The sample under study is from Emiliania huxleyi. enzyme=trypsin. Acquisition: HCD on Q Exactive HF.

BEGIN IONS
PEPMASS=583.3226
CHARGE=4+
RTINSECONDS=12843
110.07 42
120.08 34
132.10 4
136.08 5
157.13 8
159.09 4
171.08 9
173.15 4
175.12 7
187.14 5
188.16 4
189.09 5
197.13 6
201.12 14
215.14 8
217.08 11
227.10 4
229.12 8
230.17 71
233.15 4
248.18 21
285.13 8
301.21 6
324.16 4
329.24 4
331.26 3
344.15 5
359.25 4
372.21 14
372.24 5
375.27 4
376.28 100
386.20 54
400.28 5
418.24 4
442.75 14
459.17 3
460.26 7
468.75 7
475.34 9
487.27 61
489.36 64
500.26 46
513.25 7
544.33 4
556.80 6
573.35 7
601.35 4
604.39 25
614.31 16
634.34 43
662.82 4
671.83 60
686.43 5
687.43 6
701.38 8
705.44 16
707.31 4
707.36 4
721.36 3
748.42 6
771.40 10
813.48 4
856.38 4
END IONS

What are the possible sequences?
{"[TMT6plex]-AADFHIDLDDVAITDLK[TMT6plex]": 0.99}

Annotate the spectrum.
| m/z | ion |
|---|---|
| 110.07 | H immonium |
| 120.08 | F immonium |
| 187.14 | internal-IT-28 |
| 189.09 | internal-TD-28 |
| 197.13 | internal-IT-18 |
| 201.12 | internal-ID-28 |
| 215.14 | internal-IT |
| 217.08 | internal-TD |
| 229.12 | internal-ID |
| 230.17 | intact tag |
| 285.13 | internal-FH |
| 301.21 | b1 |
| 344.15 | internal-DLD |
| 359.25 | y1-17 |
| 372.24 | b2 |
| 376.28 | y1 |
| 386.20 | b5^2 |
| 442.75 | b6^2 |
| 459.17 | internal-DLDD |
| 487.27 | b3 |
| 489.36 | y2 |
| 500.26 | b7^2 |
| 513.25 | internal-DFHI |
| 556.80 | b8^2 |
| 604.39 | y3 |
| 614.31 | b9^2 |
| 634.34 | b4 |
| 662.82 | b10-18^2 |
| 671.83 | b10^2 |
| 687.43 | y4-18 |
| 705.44 | y4 |
| 721.36 | b11^2 |
| 771.40 | b5 |